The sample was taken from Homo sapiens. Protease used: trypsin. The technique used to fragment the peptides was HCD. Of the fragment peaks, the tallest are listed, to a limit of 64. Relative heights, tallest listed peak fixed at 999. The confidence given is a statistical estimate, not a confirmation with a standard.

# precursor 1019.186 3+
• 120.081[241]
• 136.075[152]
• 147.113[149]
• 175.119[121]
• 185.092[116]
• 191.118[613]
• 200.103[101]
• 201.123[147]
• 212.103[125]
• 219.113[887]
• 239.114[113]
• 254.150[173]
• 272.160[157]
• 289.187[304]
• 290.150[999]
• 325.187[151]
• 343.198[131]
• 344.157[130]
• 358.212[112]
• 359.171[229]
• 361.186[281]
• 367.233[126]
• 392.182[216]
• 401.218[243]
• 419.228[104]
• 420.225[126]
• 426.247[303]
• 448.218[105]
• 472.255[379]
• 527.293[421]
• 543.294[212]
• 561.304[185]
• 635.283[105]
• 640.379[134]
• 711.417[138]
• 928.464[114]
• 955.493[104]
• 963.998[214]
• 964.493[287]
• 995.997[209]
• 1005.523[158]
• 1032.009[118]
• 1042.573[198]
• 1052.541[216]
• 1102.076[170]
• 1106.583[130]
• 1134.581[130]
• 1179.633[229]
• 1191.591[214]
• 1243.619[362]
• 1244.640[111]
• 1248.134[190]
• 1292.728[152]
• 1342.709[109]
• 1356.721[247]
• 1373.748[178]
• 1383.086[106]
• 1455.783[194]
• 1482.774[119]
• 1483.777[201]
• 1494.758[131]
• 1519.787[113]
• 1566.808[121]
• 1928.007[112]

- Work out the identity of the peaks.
  y1+ at 147.113; y3+ at 289.187; y4+ at 426.247; y5+ at 527.293; y6+ at 640.379; y7+ at 711.417; y9+ at 1005.523; y10+ at 1106.583; y11+ at 1243.619; y12+ at 1356.721; y13+ at 1519.787; y18++ at 995.997; y19++ at 1052.541; y21++ at 1191.591; y22++ at 1248.134; b2+ at 219.113; b3+ at 290.150; b4+ at 361.186; b5+ at 448.218; b6+ at 561.304; y2-NH3+ at 201.123; y3-NH3+ at 272.160; y10-CH4SO+ at 1042.573; y11-CH4SO+ at 1179.633; y13-CH4SO+ at 1455.783; y18-CH4SO++ at 963.998; b6-H2O+ at 543.294; a2+ at 191.118; a5+ at 420.225; int. QA at 200.103; int. HT at 239.114; int. AASL at 343.198; int. GSQA at 344.157; int. LDY at 392.182; Imm-F at 120.081; Imm-Y at 136.075; y18-CH4SO++ 13C at 964.493

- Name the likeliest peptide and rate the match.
  AFAASLLDYIGSQAQYLHTFM(ox)AITHAAK
Est. probability: 0.99

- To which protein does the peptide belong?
  DnaJ homolog subfamily C member 13 (DNAJC13, O75165), residues 1709 to 1736.

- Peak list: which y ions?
  y1, y3, y4, y5, y6, y7, y9, y10, y11, y12, y13, y18, y19, y21 and y22.

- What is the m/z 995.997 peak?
  m/z 995.997 is assigned as y18++, that is, the last 18 residues (GSQAQYLHTFMAITHAAK), charge 2+.